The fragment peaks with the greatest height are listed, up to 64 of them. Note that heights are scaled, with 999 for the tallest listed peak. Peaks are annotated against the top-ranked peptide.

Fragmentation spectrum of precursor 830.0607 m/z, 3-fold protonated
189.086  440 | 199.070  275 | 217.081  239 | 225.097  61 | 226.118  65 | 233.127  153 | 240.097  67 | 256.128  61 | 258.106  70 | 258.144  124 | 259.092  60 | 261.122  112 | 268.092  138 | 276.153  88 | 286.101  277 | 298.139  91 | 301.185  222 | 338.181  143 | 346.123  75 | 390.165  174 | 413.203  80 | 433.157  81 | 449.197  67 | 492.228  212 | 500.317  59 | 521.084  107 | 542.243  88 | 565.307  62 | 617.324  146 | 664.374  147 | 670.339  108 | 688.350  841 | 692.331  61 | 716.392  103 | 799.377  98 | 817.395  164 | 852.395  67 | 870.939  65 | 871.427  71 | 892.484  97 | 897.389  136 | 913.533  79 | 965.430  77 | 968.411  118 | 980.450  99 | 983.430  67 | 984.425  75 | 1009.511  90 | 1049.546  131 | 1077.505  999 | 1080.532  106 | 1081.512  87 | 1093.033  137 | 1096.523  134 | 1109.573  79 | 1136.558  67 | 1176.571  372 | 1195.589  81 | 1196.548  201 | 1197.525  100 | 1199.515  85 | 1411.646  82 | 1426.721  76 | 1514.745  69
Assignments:
189.086,a2+
199.070,b2-H2O+
217.081,b2+
225.097,internal-SH
233.127,internal-PY-CO
258.144,y2-H2O+
259.092,internal-EE
261.122,internal-PY
276.153,y2+
286.101,b3-H2O+
338.181,internal-LSH
346.123,internal-SEE
390.165,internal-PYE
413.203,internal-EPVS
433.157,internal-SSEE
492.228,y4+
542.243,internal-PVSEE
670.339,y6-H2O+
688.350,y6+
799.377,y7-H2O+
817.395,y7+
870.939,y15++
980.450,y8+
1077.505,y9+
1093.033,y19++
1136.558,y20++
1176.571,y10+
1199.515,b11+
1411.646,b13+
1426.721,y12+
ID: DTSSEEVNLSHIVPYEPVSEEK
ID confidence: firm, 99%
Molecular formula: C107H166N26O42; Calculated monoisotopic mass: 2487.1653 Da; Intensity explained: 64%; Backbone bonds with an ion: 12 of 21

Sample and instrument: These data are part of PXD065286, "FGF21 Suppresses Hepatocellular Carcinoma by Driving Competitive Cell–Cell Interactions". The origin of the sample is Canis lupus familiaris. Recorded for this sample: strain: MDCK; material: cells; genotype: FLAG-tagged ASK1 stable expression with tetracycline-inducible Scrib shRNA; extract: biotin switch, anti-FLAG immunoprecipitation of ASK1, trypsin digest. The protease used was trypsin. Measurements were performed with Q Exactive as the instrument.